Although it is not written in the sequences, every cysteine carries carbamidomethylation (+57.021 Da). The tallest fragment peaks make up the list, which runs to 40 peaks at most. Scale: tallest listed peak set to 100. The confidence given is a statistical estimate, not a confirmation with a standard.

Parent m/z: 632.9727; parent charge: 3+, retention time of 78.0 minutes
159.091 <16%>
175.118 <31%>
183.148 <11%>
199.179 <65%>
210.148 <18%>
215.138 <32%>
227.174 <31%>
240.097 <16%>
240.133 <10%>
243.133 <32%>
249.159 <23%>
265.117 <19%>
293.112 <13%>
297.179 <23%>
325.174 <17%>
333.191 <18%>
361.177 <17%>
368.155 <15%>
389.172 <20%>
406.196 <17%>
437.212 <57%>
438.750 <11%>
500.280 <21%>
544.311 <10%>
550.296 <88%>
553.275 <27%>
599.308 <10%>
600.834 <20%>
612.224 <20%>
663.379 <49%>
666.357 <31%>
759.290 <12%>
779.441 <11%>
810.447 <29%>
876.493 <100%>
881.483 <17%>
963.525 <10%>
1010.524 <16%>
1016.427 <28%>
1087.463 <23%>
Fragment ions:
550.30 y4+
437.21 y3+
663.38 y5+
175.12 y1+
810.45 y6+
1016.43 b8+
553.28 y13+++
1087.46 b9+
612.22 b5+
881.48 y7+
1010.52 y8+
240.10 b2+
368.16 b3+
759.29 b6+
Putative peptide: [Glu->pyro-Glu]-EQQEDFKEAFLLFDR
Certainty: 0.70

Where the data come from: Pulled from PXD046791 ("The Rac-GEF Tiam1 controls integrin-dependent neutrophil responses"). Sample: Mus musculus. The sample: material: neutrophils; treatment: fMLP; bait GST-Rac1-G15A; extract: GST-Rac1-G15A pull-down, high-pH reversed-phase fractions. Peptides were generated by digestion with trypsin. Run on Orbitrap Fusion Lumos, fragmented with HCD.